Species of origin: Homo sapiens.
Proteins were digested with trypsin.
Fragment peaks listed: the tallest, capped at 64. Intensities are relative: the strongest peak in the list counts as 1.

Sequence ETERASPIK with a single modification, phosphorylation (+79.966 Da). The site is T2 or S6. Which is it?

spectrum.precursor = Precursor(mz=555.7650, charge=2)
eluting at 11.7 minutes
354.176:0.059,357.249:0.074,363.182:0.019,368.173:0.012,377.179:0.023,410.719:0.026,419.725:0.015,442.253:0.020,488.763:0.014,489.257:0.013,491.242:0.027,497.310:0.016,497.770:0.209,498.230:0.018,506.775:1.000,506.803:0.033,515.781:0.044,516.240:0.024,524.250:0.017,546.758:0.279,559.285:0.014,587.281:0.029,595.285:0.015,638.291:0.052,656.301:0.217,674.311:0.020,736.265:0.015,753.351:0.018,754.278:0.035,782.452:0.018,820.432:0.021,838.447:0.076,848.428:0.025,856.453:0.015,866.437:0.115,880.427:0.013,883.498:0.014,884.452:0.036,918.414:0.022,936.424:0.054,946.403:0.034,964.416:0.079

The modified residue is S6: ETERAS[Phospho]PIK. S6 accounts for b4+ at 516.240, y4+ at 524.250 and b5+ at 587.281, which T2 cannot do.

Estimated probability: 99%
Explained peaks: 506.775: p-H3PO4++, 546.758: p-H2O++, 656.301: b6-H3PO4+, 866.437: b8-H3PO4+, 964.416: b8+, 357.249: y3+, 936.424: a8+, 754.278: b6+, 946.403: b8-H2O+, 587.281: b5+, 491.242: y8++, 516.240: b4+, 377.179: b7-H3PO4++, 442.253: y8-H3PO4++, 498.230: b4-H2O+, 782.452: y7-H3PO4+, 753.351: b7-H3PO4+, 524.250: y4+, 497.310: y5-H3PO4+, 736.265: b6-H2O+, 595.285: y5+, 883.498: y8-H3PO4+, 559.285: a5+, 880.427: y7+